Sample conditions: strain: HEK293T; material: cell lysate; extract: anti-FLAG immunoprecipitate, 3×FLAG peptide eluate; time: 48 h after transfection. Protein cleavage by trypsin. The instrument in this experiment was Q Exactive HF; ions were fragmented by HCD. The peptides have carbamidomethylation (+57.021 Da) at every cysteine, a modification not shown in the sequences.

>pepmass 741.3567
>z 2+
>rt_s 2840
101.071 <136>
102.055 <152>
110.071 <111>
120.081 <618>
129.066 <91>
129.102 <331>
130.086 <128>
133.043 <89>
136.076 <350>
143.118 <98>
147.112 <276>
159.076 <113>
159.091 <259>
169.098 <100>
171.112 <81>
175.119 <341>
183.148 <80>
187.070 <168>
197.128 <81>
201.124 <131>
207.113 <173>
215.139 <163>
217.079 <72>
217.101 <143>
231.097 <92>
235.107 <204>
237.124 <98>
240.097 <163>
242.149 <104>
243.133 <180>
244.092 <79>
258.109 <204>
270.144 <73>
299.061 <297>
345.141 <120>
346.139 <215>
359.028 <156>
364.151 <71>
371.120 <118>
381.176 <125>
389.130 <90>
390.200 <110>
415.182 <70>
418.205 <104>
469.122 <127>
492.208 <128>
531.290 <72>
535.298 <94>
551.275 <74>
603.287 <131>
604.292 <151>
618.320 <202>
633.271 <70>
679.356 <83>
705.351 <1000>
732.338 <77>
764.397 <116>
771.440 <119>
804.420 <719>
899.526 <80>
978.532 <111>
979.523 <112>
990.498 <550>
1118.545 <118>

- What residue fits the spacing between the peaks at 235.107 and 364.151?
  The step is 129.044; glutamate (E) has residue mass 129.043 and matches it.

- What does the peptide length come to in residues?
  12 residues.

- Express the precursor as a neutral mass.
  1480.699 Da; that is (m/z − 1.00728) times 2.

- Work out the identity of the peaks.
  101.071 is immonium Q | 102.055 is immonium E | 120.081 is immonium F | 159.091 is immonium W | 175.119 is y1 | 201.124 is SL internal | 207.113 is a2 | 217.101 is b2-H2O | 235.107 is b2 | 240.097 is EQ-H2O internal | 244.092 is NE internal | 258.109 is EQ internal | 345.141 is SEQ internal | 346.139 is b3-H2O | 364.151 is b3 | 418.205 is y3 | 492.208 is b4 | 531.290 is y4 | 551.275 is y9-NH3++ | 618.320 is y5 | 705.351 is y6 | 804.420 is y7 | 990.498 is y8 | 1118.545 is y9

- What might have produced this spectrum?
  FSEQWVSSLNER (almost certain, 99%)

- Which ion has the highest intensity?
  m/z 705.351 = y6; the last 6 residues (SSLNER), charge 1+.

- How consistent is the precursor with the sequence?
  Theory gives m/z 741.3546; the error is then +2.8 ppm.